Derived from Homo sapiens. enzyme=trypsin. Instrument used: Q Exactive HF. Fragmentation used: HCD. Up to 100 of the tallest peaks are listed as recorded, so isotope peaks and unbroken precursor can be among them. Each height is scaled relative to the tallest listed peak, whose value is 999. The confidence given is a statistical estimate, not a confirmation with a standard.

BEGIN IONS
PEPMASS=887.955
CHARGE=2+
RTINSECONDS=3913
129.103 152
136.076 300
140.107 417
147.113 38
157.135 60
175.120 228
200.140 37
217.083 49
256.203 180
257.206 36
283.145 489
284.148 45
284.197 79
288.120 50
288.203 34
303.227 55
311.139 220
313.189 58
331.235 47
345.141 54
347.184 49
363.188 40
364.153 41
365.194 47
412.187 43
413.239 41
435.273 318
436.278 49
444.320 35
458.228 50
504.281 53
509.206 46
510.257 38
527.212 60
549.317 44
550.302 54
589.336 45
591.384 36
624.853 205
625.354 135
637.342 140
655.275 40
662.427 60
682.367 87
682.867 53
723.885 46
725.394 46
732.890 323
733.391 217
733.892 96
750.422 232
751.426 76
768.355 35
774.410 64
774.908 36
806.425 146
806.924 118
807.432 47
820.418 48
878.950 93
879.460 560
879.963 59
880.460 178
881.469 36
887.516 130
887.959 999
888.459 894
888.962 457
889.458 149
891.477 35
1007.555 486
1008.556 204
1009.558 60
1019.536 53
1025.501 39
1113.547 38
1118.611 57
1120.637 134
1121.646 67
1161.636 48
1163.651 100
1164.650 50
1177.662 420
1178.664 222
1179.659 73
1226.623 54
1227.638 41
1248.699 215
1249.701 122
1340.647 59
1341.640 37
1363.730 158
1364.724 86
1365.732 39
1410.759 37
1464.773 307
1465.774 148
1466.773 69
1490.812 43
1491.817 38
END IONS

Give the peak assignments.
ion	m/z
y1 +R	175.120
y2 +L	288.203
y3 +F	435.273
y4 +D	550.302
y6 +LS	750.422
y7 +E	879.460
y8 +K	1007.555
y8++	504.281
y9 +L	1120.637
y10 +G	1177.662
y10++	589.336
y11 +A	1248.699
y11++	624.853
y12 +D	1363.730
y12++	682.367
y13 +T	1464.773
y13++	732.890
y14++ +F	806.425
b2 +YF	311.139
b3 +T	412.187
b4 +D	527.212
b6 +AG	655.275
b7 +L	768.355
b9 +KE	1025.501
b12 +LSD	1340.647
y13-H2O++	723.885
b4-H2O	509.206
a2	283.145
prec-H2O++	878.950
prec++	887.959
internal TD	217.083
internal TDA	288.120
internal TDAG	345.141
internal FTD	364.153
imm(Y)	136.076
a2 isotope	284.148
y3 isotope	436.278
y11++ isotope	625.354
y12++ isotope	682.867
y13++ isotope	733.391
y13++ 2nd isotope	733.892
y6 isotope	751.426
y14++ isotope	806.924
y14++ 2nd isotope	807.432
y7 isotope	880.460
y7 2nd isotope	881.469
prec++ isotope	888.459
prec++ 2nd isotope	888.962
prec++ 3rd isotope	889.458
y8 isotope	1008.556
y8 2nd isotope	1009.558
y9 isotope	1121.646
y10 isotope	1178.664
y10 2nd isotope	1179.659
y11 isotope	1249.701
b12 isotope	1341.640
y12 isotope	1364.724
y12 2nd isotope	1365.732
y13 isotope	1465.774
y13 2nd isotope	1466.773

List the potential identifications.
YFTDAGLKELSDFLR
Assignment confidence: 99%

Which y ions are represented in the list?
y1, y2, y3, y4, y6, y7, y8, y9, y10, y11, y12, y13 and y14.